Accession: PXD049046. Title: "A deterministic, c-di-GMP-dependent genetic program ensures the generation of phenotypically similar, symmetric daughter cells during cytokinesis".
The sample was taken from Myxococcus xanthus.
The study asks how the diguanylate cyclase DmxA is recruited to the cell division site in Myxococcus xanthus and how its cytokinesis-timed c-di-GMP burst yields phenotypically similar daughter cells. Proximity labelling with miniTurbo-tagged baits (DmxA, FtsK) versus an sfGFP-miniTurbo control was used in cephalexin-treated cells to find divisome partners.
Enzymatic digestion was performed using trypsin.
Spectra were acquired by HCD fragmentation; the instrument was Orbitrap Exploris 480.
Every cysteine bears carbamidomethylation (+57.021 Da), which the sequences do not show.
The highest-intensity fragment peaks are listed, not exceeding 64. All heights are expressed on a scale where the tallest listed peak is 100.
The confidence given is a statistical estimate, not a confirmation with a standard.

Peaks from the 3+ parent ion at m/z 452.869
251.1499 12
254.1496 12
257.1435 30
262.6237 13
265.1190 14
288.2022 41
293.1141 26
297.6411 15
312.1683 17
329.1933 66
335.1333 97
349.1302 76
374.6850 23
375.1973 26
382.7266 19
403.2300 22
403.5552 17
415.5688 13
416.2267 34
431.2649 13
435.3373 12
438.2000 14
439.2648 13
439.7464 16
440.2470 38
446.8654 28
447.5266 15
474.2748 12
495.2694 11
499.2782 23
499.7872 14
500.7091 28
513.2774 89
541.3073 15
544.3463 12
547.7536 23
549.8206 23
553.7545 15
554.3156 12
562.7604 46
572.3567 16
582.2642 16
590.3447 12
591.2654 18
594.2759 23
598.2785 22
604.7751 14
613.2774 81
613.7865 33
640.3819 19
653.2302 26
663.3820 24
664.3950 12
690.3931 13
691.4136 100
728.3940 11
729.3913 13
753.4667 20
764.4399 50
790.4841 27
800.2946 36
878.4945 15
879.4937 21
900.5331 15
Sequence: MTSLPEFPSPGR + a calcium ion in place of two protons (+37.947 Da) (site open)
Confidence: low, 40%
Lower-ranked matches: something unlisted - low, 60%
Neutral mass: 1355.585 Da
Marked peaks:
251.1499 12 ?
254.1496 12 ?
257.1435 30 y5²⁺
262.6237 13 ?
265.1190 14 ?
288.2022 41 ?
293.1141 26 ?
297.6411 15 ?
312.1683 17 y3-NH3
329.1933 66 y3
335.1333 97 ?
349.1302 76 ?
374.6850 23 ?
375.1973 26 ?
382.7266 19 ?
403.2300 22 ?
403.5552 17 ?
415.5688 13 ?
416.2267 34 y4
431.2649 13 ?
435.3373 12 ?
438.2000 14 ?
439.2648 13 ?
439.7464 16 ?
440.2470 38 ?
446.8654 28 precursor-H2O³⁺
447.5266 15 ?
474.2748 12 ?
495.2694 11 y5-H2O
499.2782 23 ?
499.7872 14 ?
500.7091 28 ?
513.2774 89 y5
541.3073 15 ?
544.3463 12 ?
547.7536 23 ?
549.8206 23 ?
553.7545 15 y10-H2O²⁺
554.3156 12 ?
562.7604 46 y10²⁺
572.3567 16 ?
582.2642 16 ?
590.3447 12 ?
591.2654 18 ?
594.2759 23 ?
598.2785 22 ?
604.7751 14 y11-NH3²⁺
613.2774 81 y11²⁺
613.7865 33 ?
640.3819 19 ?
653.2302 26 ?
663.3820 24 ?
664.3950 12 ?
690.3931 13 ?
691.4136 100 ?
728.3940 11 ?
729.3913 13 ?
753.4667 20 ?
764.4399 50 ?
790.4841 27 ?
800.2946 36 ?
878.4945 15 ?
879.4937 21 ?
900.5331 15 ?